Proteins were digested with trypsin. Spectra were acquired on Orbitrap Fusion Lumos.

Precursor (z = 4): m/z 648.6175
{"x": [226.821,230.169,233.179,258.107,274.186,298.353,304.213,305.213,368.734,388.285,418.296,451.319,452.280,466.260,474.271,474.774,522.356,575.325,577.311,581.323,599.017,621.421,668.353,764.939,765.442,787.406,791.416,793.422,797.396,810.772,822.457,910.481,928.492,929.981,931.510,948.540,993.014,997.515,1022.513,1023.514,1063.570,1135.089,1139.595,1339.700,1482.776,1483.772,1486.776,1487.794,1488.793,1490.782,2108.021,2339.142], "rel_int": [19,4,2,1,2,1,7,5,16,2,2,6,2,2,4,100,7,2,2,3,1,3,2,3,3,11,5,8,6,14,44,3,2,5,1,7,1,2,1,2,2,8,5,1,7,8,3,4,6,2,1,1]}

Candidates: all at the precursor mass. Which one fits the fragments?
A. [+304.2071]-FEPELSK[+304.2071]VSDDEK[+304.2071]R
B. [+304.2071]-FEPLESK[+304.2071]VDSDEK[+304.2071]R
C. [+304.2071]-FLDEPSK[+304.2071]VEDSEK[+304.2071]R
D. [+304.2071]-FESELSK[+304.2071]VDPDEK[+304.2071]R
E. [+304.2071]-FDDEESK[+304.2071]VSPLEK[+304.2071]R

D, peptide [+304.2071]-FESELSK[+304.2071]VDPDEK[+304.2071]R.

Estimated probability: 99%
Interpreted peaks:
ion	m/z
y2^2+	304.213
y3^2+	368.734
y5	948.540
y5^2+	474.774
y6	1063.570
y10^3+	599.017
b1	452.280
b2	581.323
b3	668.353
b4	797.396
b5	910.481
b6	997.515
b8^2+	764.939
b9^2+	822.457
b11^2+	928.492
b12^2+	993.014
y5-NH3	931.510
y5-NH3^2+	466.260
intact tag	305.213
b8^2+ isotope	765.442